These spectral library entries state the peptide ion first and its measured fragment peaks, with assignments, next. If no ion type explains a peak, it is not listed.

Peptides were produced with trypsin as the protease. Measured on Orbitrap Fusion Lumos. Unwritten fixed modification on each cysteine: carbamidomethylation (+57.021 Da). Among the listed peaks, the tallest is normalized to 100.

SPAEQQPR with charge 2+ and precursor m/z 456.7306
101.071 1 immonium Q
141.102 7 internal-PA-CO
157.097 24 a2
169.097 8 internal-PA
173.093 5 internal-AE-CO
175.119 5 y1
185.092 17 b2
201.087 2 internal-AE
238.119 5 b3-H2O
256.130 7 b3
257.127 1 internal-QQ
272.173 13 y2
298.140 4 internal-PAE
329.147 2 internal-AEQ
382.219 1 y3-H2O
383.205 2 y3-NH3
385.172 2 b4
400.231 7 y3
426.199 1 internal-PAEQ
511.263 5 y4-NH3
528.289 31 y4
639.319 5 y5-H2O
640.310 3 y5-NH3
657.332 49 y5
710.360 3 y6-H2O
711.347 4 y6-NH3
728.369 100 y6
825.420 50 y7
Confidence in the match: 99%

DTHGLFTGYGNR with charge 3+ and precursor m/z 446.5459
120.080 47 immonium F
136.075 47 immonium Y
175.119 24 y1
189.087 4 a2
193.097 15 internal-GY-CO
195.087 8 internal-HG
217.082 3 b2
221.092 4 internal-GY
272.138 7 y2-NH3
289.162 7 y2
296.135 4 internal-THG
308.172 5 internal-HGL
329.158 12 y3-NH3
336.131 5 b3-H2O
346.184 81 y3
354.141 11 b3
393.153 4 b4-H2O
411.163 47 b4
492.226 5 y4-NH3
496.252 29 a5
509.248 47 y4
524.247 42 b5
549.247 6 y5-NH3
566.269 100 y5
643.324 20 a6
667.318 22 y6
671.315 16 b6
796.371 3 y7-H2O
811.379 7 b8-H2O
Confidence in the match: 99%